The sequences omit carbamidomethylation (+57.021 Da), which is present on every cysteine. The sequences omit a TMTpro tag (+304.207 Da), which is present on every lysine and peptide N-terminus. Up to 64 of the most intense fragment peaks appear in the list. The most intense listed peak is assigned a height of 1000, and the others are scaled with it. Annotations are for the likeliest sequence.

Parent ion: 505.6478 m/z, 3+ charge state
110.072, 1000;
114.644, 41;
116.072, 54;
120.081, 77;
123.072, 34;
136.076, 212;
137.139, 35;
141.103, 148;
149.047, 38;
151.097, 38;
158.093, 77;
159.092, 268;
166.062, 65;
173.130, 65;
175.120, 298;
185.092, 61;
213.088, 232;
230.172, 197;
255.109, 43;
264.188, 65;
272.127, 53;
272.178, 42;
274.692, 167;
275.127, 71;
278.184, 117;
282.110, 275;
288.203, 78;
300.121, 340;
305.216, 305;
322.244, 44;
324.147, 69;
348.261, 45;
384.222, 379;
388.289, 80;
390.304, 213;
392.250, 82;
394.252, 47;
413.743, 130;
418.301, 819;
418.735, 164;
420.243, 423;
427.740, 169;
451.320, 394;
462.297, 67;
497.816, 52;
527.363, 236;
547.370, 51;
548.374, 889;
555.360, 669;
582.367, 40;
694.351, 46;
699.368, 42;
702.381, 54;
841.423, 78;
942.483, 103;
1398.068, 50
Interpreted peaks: 110.07 immonium H; 185.09 internal-PD-CO; 213.09 internal-PD; 274.69 y2++; 278.18 b2++; 282.11 internal-PDS-H2O; 300.12 internal-PDS; 305.22 intact tag; 384.22 b4++; 390.30 a1; 418.30 b1; 418.74 b5-H2O++; 427.74 b5++; 451.32 y1; 527.36 a2; 548.37 y2; 555.36 b2
Sequences that fit:
1. IHPDSLPK (near certain, 98%)
Modified residues: only the fixed ones
Chemical formula: C57[13C]14H117N13[15N]4O18
Precursor error: +6.7 ppm
Share of listed intensity explained: 65%
Backbone bonds with an ion: 6 of 7
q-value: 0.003
Neutral mass: 1513.922 Da
Order not fixed by the main ion series: P3-D4

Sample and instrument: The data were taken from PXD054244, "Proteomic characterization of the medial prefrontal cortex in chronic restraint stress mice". The sample derives from Mus musculus. Sample details: material: medial prefrontal cortex. Protease: trypsin. Which instrument? Orbitrap Fusion Lumos.